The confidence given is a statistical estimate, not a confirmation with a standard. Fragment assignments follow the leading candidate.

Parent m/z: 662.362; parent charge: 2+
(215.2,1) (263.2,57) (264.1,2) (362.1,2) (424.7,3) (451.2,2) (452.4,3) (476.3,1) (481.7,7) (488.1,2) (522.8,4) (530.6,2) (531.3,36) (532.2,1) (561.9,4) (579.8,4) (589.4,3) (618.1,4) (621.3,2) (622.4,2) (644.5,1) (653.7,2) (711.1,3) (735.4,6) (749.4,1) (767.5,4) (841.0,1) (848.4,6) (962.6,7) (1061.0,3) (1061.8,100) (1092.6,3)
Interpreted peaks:
- y2, 263.2
- y3, 362.1
- y4, 476.3
- y5, 589.4
- b4-H2O, 618.1
- b5, 735.4
- b6, 848.4
- b8, 1061.8
Proposed peptide: (tmt)-DFSGVINVPF
ID confidence: strong, 85%
Alternative assignments: other [very weak, 15%]
Modifications: a TMT 6/10/11-plex tag on the N-terminus | Elemental formula: C60[13C]4H95N12[15N]O17 | Bonds covered: 4 of 9 | Taxon: Paratrimastix pyriformis

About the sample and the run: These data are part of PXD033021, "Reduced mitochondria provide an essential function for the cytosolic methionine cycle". The specimen is from Paratrimastix pyriformis. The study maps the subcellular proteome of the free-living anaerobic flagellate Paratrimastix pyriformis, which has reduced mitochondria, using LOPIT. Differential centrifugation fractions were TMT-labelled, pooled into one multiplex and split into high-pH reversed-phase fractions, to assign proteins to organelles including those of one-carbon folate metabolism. Cleavage enzyme: trypsin. The instrument in this experiment was Orbitrap Fusion; ions were fragmented by CID. Fragment m/z values are accurate only to about 0.5.